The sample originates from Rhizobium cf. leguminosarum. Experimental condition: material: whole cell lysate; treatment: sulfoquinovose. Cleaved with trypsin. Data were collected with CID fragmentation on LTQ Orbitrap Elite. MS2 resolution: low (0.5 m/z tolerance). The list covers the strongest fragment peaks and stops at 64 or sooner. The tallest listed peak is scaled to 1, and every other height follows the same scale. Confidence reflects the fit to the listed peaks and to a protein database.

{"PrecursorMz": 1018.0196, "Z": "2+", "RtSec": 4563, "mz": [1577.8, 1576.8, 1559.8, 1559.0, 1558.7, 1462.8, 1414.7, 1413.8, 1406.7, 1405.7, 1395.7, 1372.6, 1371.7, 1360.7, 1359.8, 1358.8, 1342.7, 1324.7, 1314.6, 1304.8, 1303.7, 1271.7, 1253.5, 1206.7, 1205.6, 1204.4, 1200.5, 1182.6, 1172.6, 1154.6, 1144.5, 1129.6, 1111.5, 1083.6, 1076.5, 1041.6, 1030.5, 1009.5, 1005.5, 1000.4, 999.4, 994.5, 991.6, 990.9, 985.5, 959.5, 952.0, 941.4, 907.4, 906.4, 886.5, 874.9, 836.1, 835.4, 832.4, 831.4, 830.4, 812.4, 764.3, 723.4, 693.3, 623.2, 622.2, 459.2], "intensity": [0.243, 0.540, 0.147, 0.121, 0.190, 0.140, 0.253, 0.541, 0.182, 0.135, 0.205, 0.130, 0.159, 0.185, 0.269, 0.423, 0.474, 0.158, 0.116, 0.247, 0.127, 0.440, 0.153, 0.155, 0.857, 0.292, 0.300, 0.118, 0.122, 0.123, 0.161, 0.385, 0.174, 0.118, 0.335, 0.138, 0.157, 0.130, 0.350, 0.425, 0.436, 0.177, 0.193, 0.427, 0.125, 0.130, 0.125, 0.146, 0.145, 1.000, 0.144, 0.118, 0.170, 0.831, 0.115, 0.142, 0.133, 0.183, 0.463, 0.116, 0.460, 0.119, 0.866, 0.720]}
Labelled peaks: {"459.2": "y5", "622.2": "y6", "693.3": "y7", "764.3": "y8", "835.4": "y9", "906.4": "y10", "1005.5": "y11", "1076.5": "y12", "1205.6": "y13", "1304.8": "y14", "1405.7": "y15", "1462.8": "y16", "1577.8": "y17", "830.4": "b9", "959.5": "b10", "1030.5": "b11", "1129.6": "b12", "1200.5": "b13", "1271.7": "b14", "1342.7": "b15", "1413.8": "b16", "1576.8": "b17", "812.4": "b9-H2O", "941.4": "b10-H2O", "1111.5": "b12-H2O", "1182.6": "b13-H2O", "1324.7": "b15-H2O", "1395.7": "b16-H2O", "1558.7": "b17-H2O", "1172.6": "a13", "1314.6": "a15", "623.2": "y6 13C", "907.4": "y10 13C", "1206.7": "y13 13C", "1414.7": "b16 13C"}
Peptide candidates:
1. VAVSTDGTVEAVAAAAYPASGK [confident]
Formula: C88H143N23O32
Matched intensity: 68%
Protein: Elongation factor Ts (tsf, A0A7Y2W5A9)
Neutral mass: 2034.025 Da